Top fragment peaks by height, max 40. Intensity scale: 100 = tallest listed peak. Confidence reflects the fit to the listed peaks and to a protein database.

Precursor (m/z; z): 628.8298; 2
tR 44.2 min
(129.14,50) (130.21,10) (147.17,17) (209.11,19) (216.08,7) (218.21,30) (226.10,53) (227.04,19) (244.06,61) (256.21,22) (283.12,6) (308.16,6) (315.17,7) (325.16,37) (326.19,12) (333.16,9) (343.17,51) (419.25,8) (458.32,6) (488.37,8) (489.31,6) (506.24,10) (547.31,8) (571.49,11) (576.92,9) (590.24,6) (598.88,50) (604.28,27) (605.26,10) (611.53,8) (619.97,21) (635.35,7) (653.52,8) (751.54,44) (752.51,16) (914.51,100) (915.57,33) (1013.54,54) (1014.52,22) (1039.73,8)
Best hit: DKVYFGTLDAK [firm]
Modified residues: none; Elemental formula: C58H89N13O18; Theoretical neutral mass: 1255.6449 Da; Precursor error: +0.2 ppm; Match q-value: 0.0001; Precursor neutral mass: 1255.645 Da
Peaks accounted for: 129.14 is y1-H2O, 147.17 is y1, 216.08 is a2, 218.21 is y2, 226.10 is b2-H2O, 244.06 is b2, 325.16 is b3-H2O, 333.16 is y3, 343.17 is b3, 488.37 is b4-H2O, 506.24 is b4, 547.31 is y5, 571.49 is y10²⁺, 604.28 is y6, 605.26 is y6+i, 619.97 is p-H2O²⁺, 635.35 is b5-H2O, 653.52 is b5, 751.54 is y7, 752.51 is y7+i, 914.51 is y8, 915.57 is y8+i, 1013.54 is y9, 1014.52 is y9+i, 1039.73 is b9

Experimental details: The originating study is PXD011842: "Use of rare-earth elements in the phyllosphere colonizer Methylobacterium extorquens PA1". The analysed material came from Methylorubrum extorquens PA1. Recorded for this sample: strain: PA1; material: bacterial cells; setting: in planta (Arabidopsis thaliana phyllosphere). Proteins were digested with trypsin. MS/MS on Orbitrap Fusion, fragmentation by HCD. The fragment scans are low resolution (about ±0.5 m/z).